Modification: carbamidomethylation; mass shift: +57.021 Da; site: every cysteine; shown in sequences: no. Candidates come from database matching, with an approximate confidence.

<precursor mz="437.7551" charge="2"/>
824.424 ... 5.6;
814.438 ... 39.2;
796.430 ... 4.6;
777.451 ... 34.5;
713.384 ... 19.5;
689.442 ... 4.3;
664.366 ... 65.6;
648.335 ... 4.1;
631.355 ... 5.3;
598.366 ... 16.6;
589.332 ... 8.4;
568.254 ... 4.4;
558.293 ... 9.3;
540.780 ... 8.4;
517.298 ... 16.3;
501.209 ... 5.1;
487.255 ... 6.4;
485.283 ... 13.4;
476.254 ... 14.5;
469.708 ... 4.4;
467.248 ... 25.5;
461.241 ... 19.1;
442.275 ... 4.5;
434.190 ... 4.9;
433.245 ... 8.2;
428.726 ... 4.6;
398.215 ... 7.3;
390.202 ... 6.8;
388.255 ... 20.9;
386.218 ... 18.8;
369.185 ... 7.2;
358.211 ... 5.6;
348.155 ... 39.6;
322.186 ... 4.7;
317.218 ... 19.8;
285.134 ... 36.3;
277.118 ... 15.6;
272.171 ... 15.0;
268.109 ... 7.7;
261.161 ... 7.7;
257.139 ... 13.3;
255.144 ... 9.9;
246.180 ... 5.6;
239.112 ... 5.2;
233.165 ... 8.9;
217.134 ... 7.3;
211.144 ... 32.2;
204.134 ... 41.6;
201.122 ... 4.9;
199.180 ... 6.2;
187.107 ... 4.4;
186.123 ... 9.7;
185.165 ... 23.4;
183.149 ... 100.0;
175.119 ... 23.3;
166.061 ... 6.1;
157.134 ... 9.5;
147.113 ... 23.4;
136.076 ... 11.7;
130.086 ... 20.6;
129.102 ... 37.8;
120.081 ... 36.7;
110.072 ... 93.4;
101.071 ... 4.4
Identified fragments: a2 = 183.15, y6 = 664.37, y2 = 204.13, internal FEA = 348.16, y1-H2O = 129.10, Imm-F = 120.08, y7 = 777.45, b2 = 211.14, y1 = 147.11, y4 = 388.26, y1-NH3 = 130.09, y3 = 317.22, internal LFEA = 461.24, y5 = 517.30, y2-H2O = 186.12, b5 = 558.29, internal LFE = 390.20, b4 = 487.26, b3 = 358.21, y2-NH3 = 187.11
First choice: PLFEAIGK - 99%
Modifications: none
Molecular formula: C42H67N9O11
Calculated mass: 873.4960 Da
Precursor error: -0.4 ppm
Explained intensity: 50%
Bonds covered: 7 of 7
Source protein: Caveolin-1 (Cav1, P49817)
Observed mass: 873.496 Da
Order not fixed by the main ion series: none

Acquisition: Source species: Mus musculus. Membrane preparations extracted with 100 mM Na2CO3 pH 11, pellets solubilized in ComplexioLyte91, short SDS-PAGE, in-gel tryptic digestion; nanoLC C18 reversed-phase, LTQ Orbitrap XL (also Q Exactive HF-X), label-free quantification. Sample details: genotype: wild type; material: lung; extract: integral membrane fraction (carbonate-extracted); time: adult. Enzyme: trypsin.